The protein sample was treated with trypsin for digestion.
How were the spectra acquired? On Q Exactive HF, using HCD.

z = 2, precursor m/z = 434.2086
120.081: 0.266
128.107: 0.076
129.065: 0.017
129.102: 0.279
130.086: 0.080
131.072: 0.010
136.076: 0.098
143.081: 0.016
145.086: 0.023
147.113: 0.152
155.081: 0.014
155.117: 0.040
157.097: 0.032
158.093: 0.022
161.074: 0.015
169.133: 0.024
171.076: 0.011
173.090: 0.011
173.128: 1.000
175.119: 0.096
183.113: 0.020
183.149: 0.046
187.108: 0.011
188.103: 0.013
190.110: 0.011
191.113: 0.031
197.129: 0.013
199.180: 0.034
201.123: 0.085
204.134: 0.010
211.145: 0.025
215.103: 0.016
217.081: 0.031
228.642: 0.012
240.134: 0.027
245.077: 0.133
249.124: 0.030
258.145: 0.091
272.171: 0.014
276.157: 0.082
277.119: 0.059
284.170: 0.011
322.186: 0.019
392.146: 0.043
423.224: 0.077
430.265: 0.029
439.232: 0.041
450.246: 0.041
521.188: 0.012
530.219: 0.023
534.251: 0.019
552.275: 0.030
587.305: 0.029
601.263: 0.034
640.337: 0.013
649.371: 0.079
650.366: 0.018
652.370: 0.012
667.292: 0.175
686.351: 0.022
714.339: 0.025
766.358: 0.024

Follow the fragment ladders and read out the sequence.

The 2+ precursor at m/z 434.2086 corresponds to a neutral mass of 866.403 Da.

From a start of water plus a proton (19.018), the y ions read from the C-terminal end:
y1 147.113: +128.095 = K
y2 276.157: +129.044 = E
y3 423.224: +147.067 = F
y5 667.292: +244.068 = a gap that could be D + E
y6 766.358: +99.066 = V
MH+ - last y ion: 101.05 = T

So far the sequence reads TV<gap 244.068>FEK, with masses in place of the unread parts.

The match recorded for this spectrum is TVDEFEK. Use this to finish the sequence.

DE weighs 244.070, for the gap of 244.068.
The whole peptide comes to 866.402 Da, against 866.403 measured.

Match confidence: 99%
Matched peaks: [(120.081, "immonium F"), (129.102, "y1-H2O"), (130.086, "y1-NH3"), (147.113, "y1"), (173.128, "a2"), (183.113, "b2-H2O"), (187.108, "internal VD-CO"), (201.123, "b2"), (215.103, "internal VD"), (217.081, "internal DE-CO"), (245.077, "internal DE"), (249.124, "internal EF-CO"), (258.145, "y2-H2O"), (276.157, "y2"), (277.119, "internal EF"), (392.146, "internal DEF"), (423.224, "y3"), (521.188, "internal DEFE"), (534.251, "y4-H2O"), (667.292, "y5"), (766.358, "y6")]